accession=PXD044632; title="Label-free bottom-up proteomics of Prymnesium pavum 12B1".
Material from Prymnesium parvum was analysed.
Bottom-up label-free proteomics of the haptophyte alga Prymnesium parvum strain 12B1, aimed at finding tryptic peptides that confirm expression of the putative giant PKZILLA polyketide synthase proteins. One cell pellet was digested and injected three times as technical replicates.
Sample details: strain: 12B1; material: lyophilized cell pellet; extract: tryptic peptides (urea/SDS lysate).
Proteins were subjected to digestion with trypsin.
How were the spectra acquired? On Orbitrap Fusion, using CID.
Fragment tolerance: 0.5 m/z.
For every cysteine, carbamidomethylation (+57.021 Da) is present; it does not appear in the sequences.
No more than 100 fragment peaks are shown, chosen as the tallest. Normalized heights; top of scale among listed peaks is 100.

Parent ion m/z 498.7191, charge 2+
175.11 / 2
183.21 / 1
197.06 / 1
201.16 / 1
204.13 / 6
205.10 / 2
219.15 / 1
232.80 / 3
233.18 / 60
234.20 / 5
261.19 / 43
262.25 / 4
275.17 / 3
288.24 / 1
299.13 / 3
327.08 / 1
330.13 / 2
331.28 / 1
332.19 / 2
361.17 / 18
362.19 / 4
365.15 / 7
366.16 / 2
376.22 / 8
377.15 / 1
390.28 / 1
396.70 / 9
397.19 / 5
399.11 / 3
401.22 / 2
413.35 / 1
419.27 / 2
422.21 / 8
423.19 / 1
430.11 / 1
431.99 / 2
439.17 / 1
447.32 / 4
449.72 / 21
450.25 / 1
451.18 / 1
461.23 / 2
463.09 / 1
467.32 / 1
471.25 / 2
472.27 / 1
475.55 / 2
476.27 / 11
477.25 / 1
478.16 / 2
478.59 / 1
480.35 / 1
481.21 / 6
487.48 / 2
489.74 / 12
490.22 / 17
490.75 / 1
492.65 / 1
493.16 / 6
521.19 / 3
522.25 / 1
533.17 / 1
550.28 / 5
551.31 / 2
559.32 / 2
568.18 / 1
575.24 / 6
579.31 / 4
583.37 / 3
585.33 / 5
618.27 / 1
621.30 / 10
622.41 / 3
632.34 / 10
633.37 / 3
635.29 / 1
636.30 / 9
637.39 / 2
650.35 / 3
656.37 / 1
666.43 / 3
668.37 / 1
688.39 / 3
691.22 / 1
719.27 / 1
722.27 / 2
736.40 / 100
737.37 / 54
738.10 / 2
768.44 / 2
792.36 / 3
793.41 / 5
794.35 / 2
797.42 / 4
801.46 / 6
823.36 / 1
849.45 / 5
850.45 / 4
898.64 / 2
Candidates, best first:
  FGCGVDWR - almost certain
Error: -4.7 ppm
Intensity explained: 21%
Bonds covered: 7 of 7
Organism: Prymnesium parvum
Stretches of unproven order: none
Annotated peaks: 175.11 -> y1, 361.17 -> y2, 362.19 -> y2 M+1, 365.15 -> b3, 366.16 -> b3 M+1, 396.70 -> y6(2+), 422.21 -> b4, 423.19 -> b4 M+1, 476.27 -> y3, 477.25 -> y3 M+1, 489.74 -> p-H2O(2+), 521.19 -> b5, 522.25 -> b5 M+1, 575.24 -> y4, 632.34 -> y5, 633.37 -> y5 M+1, 636.30 -> b6, 637.39 -> b6 M+1, 792.36 -> y6, 849.45 -> y7, 850.45 -> y7 M+1